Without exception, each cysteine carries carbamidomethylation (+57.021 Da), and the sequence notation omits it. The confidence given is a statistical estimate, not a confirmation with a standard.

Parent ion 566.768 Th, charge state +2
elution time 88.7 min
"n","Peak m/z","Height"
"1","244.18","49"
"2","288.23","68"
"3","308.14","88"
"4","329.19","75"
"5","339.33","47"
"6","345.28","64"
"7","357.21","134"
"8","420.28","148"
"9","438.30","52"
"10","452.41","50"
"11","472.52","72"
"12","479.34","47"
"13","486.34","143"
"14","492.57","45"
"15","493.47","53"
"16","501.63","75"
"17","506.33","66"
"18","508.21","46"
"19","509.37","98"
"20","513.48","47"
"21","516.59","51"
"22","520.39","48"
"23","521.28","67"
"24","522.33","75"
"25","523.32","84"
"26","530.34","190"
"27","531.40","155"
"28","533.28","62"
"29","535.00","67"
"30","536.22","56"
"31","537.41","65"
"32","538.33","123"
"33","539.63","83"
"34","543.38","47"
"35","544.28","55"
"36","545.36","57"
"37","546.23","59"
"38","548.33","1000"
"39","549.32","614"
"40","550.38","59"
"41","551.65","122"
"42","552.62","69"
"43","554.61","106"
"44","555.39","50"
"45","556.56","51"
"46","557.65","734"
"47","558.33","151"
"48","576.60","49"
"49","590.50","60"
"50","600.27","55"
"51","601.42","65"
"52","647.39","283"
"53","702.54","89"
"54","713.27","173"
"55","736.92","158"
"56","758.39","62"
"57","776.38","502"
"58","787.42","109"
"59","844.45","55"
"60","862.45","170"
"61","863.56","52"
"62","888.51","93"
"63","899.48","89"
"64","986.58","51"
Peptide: [Formyl]-DNVEGGIWSK [probable]
Explained intensity: 34%; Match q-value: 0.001; Source protein: Target of Nesh-SH3 (ABI3BP, Q7Z7G0); Location: 196-205; Taxon: Homo sapiens; Measured neutral mass: 1131.521 Da; Order taken from the database: D1-N2
Marked peaks:
  329.19 a3
  339.33 b3-H2O
  357.21 b3
  420.28 y3
  438.30 y8 2+
  486.34 b4 or y9-H2O 2+
  533.28 y4
  543.38 b5
  557.65 prec-H2O 2+
  590.50 y5
  600.27 b6
  647.39 y6
  713.27 b7
  758.39 y7-H2O
  776.38 y7
  899.48 b8
  986.58 b9

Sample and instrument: The sample was obtained from Homo sapiens. The sample: material: carotid atherosclerotic plaque tissue; clinical group: carotid atherosclerosis; method: SDS-PAGE in-gel tryptic digest, label-free LC-MS/MS; fraction: gel band 1. Enzyme used for proteolysis: trypsin. Spectra were acquired by CID fragmentation. Fragment m/z values are accurate only to about 0.5.